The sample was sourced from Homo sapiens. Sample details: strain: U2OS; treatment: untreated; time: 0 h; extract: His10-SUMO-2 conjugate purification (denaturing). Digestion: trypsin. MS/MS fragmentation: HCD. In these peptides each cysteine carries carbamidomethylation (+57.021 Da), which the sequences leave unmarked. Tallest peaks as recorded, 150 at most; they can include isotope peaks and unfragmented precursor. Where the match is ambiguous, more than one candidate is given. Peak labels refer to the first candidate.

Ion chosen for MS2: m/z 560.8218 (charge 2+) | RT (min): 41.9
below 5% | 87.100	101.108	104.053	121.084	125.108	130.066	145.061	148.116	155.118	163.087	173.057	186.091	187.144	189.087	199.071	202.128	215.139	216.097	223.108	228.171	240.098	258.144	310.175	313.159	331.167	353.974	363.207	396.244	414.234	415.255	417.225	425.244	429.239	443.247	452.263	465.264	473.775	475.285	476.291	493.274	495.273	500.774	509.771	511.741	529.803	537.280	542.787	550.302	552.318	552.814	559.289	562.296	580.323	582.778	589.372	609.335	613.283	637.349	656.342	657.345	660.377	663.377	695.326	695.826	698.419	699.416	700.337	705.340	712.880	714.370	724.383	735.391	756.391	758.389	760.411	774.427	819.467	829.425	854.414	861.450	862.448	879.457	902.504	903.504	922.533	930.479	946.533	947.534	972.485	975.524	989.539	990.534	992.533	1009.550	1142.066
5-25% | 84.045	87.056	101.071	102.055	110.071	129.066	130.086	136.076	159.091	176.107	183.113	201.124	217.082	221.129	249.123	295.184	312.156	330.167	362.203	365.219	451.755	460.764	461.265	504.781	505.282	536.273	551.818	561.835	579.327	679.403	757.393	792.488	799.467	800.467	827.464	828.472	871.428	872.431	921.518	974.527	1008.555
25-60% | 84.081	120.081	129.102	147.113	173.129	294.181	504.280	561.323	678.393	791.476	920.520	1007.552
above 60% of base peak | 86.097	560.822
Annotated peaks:
84.045,immonium E-H2O
84.081,immonium K-NH3
86.097,immonium L/I
87.100,immonium L/I M+1
101.108,immonium K
102.055,immonium E
120.081,immonium F
121.084,immonium F M+1
129.102,y1-H2O
130.086,y1-NH3
147.113,y1
148.116,y1 M+1
173.129,a2
183.113,b2-H2O
189.087,SE-CO internal
199.071,SE-H2O internal
201.124,b2
202.128,b2 M+1
217.082,SE internal
294.181,y2
295.184,y2 M+1
312.156,b3-H2O
313.159,b3-H2O M+1
330.167,b3
396.244,y6++
414.234,b7++
415.255,a4
425.244,b4-H2O
443.247,b4
451.755,y7-H2O++
460.764,y7++
461.265,y7++ M+1
495.273,y8-H2O++
504.280,y8++
504.781,y8++ M+1
505.282,y8++ M+2
551.818,prec-H2O++
552.318,prec-H2O++ M+1
552.814,prec-H2O++ M+2
560.822,prec++
561.323,prec++ M+1
579.327,y4
660.377,y5-H2O
678.393,y5
679.403,y5 M+1
698.419,b6
791.476,y6
799.467,a7
800.467,a7 M+1
827.464,b7
828.472,b7 M+1
902.504,y7-H2O
903.504,y7-H2O M+1
920.520,y7
921.518,y7 M+1
946.533,a8
947.534,a8 M+1
974.527,b8
975.524,b8 M+1
989.539,y8-H2O
990.534,y8-H2O M+1
1007.552,y8
1008.555,y8 M+1
1009.550,y8 M+2
Putative peptide: LSEIVREFK
Conf.: firm
Mods: none
Molecular formula: C51H85N13O15
Calculated monoisotopic mass: 1119.6288 Da
Precursor error: +0.2 ppm
Matched intensity: 77%
Precursor neutral mass: 1119.629 Da
Residues whose order the peaks leave open: none